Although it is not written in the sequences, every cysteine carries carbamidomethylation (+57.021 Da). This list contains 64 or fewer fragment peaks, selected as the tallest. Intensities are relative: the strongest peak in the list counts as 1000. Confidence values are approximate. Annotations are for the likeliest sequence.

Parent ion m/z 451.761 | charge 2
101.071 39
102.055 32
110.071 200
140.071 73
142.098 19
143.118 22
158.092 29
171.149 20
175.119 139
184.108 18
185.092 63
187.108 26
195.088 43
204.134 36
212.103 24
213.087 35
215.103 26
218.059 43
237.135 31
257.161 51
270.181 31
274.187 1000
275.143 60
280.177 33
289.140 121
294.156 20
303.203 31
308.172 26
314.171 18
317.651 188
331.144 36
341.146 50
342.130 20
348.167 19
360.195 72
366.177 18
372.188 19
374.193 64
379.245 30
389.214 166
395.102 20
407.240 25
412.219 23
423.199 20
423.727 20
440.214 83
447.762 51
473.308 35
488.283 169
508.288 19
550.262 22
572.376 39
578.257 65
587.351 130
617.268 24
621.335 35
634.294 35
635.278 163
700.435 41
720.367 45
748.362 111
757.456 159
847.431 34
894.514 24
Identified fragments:
204.134	y2
303.203	y3
473.308	y5
572.376	y6
218.059	b2
331.144	b3
187.108	y2-NH3
Candidates:
1. CGIVGIVGK, 90%
Formula: C39H71N11O11S; Bonds covered: 5 of 8; Residues whose order the peaks leave open: C1-G2, G5-I6, G8-K9
Likely interfering peptide: QTEVHGLVVDVR, charge 3, m/z 451.25; its peaks: y1 175.119, y2 274.187, y3 389.214, y4 488.283, y5 587.351, y6 700.435, y7 757.456, y8 894.514

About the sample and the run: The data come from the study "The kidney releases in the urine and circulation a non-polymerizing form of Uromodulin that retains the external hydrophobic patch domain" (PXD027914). Conditions of this sample: organism: Homo sapiens; method: Orbitrap Fusion Lumos, trypsin digest, EThcD. Digestion: trypsin. MS2 fragmentation method: HCD.